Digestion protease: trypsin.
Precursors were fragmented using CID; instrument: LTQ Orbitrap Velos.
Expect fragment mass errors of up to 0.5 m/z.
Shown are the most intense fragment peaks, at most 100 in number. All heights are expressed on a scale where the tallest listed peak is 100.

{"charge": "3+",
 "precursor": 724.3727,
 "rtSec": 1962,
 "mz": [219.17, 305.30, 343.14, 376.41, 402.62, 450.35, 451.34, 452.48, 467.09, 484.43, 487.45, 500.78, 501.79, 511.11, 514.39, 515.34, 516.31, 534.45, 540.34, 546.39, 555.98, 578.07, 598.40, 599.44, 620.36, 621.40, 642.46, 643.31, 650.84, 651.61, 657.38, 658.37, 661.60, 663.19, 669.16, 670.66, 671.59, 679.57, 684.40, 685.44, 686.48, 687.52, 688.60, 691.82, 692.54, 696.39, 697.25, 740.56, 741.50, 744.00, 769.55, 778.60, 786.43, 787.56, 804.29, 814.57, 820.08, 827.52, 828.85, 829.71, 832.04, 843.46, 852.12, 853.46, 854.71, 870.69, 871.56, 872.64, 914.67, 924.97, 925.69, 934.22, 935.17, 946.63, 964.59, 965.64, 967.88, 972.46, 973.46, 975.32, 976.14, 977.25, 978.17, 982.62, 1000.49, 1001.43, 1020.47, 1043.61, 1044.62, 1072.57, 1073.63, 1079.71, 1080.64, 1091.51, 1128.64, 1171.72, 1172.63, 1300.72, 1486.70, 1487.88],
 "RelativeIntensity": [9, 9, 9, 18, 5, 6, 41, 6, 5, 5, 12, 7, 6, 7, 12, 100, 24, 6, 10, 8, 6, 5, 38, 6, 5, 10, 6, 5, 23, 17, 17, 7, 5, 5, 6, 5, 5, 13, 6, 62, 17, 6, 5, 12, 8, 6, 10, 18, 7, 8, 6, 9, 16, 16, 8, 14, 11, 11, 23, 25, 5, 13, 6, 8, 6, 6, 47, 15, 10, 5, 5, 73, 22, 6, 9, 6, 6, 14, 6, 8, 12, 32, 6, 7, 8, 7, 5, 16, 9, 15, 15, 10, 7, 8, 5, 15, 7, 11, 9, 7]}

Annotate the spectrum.
y1 +K[+304.2054]	451.34
y2 +M[+15.9949]	598.40
y3 +S	685.44
y4 +E	814.57
y5 +G	871.56
y6 +E	1000.49
y6^2+	500.78
y7 +Q	1128.64
y12^2+	828.85
b2 +[+304.2054]-PL	515.34
b4 +PQ	740.56
b5 +S	827.52
b6 +S	914.67
b7 +E	1043.61
b8 +Q	1171.72
b9 +E	1300.72
b9^2+	650.84
b10^2+ +G	679.57
b11 +E	1486.70
b11^2+	744.00
b12^2+ +S	787.56
y5-18	853.46
y6-18	982.62
y8-18^2+	620.36
y12-18^2+	820.08
b12-18^2+	778.60
a2	487.45
y1 M+1	452.48
b2 M+1	516.31
y2 M+1	599.44
y3 M+1	686.48
b4 M+1	741.50
y5 M+1	872.64
b7 M+1	1044.62
b8 M+1	1172.63
b11 M+1	1487.88

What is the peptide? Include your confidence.
[+304.2054]-PLPQSSEQEGESM[+15.9949]K[+304.2054] - 99%

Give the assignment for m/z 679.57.
m/z 679.57 corresponds to b10^2+, i.e. the first 10 residues (PLPQSSEQEG), charge 2+.

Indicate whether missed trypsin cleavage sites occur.
No.

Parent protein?
FLYWCH-type zinc finger-containing protein 1 (rCG_33321, A6HCM1, Rattus norvegicus), residues 2 to 15; the same sequence is also encoded elsewhere (other genes: 1).

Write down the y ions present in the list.
y1, y2, y3, y4, y5, y6, y7 and y12.